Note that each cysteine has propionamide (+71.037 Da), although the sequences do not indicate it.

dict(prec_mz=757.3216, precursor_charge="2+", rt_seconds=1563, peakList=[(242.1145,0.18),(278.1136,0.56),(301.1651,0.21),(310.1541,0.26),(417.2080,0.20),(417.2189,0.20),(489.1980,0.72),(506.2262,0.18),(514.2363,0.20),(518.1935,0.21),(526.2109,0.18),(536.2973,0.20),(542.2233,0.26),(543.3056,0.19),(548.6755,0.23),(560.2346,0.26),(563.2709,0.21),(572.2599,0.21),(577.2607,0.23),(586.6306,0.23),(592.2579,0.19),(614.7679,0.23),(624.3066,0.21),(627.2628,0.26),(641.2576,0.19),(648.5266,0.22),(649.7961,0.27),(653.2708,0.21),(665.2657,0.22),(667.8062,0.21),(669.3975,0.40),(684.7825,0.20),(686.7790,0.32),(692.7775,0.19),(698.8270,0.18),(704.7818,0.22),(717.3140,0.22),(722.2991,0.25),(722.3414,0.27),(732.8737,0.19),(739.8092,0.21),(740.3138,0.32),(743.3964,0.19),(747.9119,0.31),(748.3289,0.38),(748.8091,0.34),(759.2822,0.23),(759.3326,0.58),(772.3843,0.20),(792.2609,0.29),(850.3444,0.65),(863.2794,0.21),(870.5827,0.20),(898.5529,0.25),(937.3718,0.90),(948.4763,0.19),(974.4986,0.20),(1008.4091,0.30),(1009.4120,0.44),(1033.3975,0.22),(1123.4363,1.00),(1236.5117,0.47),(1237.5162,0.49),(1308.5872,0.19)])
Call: YNLDASEEEDSNK
Reliability: 99%
Mods: none; Calculated mass: 1512.6216 Da; Error: +4.6 ppm; Backbone bonds with an ion: 6 of 12; Precursor neutral mass: 1512.629 Da; Order not shown by the fragments: Y1-N2, E9-K13
Labelled peaks: 1123.4363 = y10, 937.3718 = y8, 489.1980 = b4-NH3, 850.3444 = y7, 278.1136 = b2, 1237.5162 = y11 iso1, 1236.5117 = y11, 748.8091 = precursor-NH3 2+, 1008.4091 = y9, 560.2346 = b5-NH3, 577.2607 = b5, 1033.3975 = b9-H2O, 592.2579 = y5, 506.2262 = b4

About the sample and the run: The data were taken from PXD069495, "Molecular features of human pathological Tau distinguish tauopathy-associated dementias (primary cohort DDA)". Sample organism: Homo sapiens. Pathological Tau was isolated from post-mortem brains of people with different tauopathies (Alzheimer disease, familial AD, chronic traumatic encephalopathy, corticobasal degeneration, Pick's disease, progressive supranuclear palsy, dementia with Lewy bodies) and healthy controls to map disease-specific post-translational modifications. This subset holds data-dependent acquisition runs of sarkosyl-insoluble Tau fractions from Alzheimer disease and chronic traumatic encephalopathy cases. The sample: material: cerebral cortex; clinical group: chronic traumatic encephalopathy; extract: sarkosyl-insoluble fraction. Enzymatic digestion was performed using trypsin. The experiment used timsTOF Pro as its mass spectrometer.